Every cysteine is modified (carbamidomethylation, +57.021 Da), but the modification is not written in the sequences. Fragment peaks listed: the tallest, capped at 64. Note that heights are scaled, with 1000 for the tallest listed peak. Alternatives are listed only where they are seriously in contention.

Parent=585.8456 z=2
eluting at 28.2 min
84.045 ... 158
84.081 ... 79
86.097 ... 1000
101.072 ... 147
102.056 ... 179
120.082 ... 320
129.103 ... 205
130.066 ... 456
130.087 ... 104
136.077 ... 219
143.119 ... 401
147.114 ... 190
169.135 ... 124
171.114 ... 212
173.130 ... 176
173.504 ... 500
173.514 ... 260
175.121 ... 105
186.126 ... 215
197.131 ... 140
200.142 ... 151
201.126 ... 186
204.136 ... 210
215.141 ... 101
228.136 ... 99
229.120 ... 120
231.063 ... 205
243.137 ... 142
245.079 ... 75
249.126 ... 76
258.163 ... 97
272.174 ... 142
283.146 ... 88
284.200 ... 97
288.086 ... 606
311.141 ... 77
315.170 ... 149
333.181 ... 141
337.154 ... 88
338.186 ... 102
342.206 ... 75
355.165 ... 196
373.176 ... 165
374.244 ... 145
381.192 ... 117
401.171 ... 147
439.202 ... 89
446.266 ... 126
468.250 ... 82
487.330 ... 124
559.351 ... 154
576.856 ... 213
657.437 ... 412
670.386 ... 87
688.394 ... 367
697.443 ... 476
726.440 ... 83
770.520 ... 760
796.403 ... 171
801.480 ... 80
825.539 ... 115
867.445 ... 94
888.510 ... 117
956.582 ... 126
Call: DDGILAVLNIK (prob. 99%)
Mods: none
Formula: C52H91N13O17
Monoisotopic mass: 1169.6656 Da
Share of listed intensity explained: 33%
Bonds covered: 7 of 10
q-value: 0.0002
Matched peaks:
- 84.081: Imm-K-17
- 86.097: Imm-L/I
- 129.103: y1-18
- 130.087: y1-17
- 147.114: y1
- 231.063: b2
- 284.200: internal GIL
- 288.086: b3
- 373.176: a4
- 374.244: y3
- 401.171: b4
- 487.330: y4
- 657.437: y6
- 770.520: y7

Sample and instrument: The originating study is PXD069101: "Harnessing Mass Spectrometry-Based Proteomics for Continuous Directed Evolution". In terms of species, the sample is from Saccharomyces cerevisiae. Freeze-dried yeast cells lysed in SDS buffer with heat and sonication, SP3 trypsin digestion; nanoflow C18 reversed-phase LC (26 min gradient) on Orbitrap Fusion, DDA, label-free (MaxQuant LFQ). Digestion was done with trypsin. Fragmentation = HCD.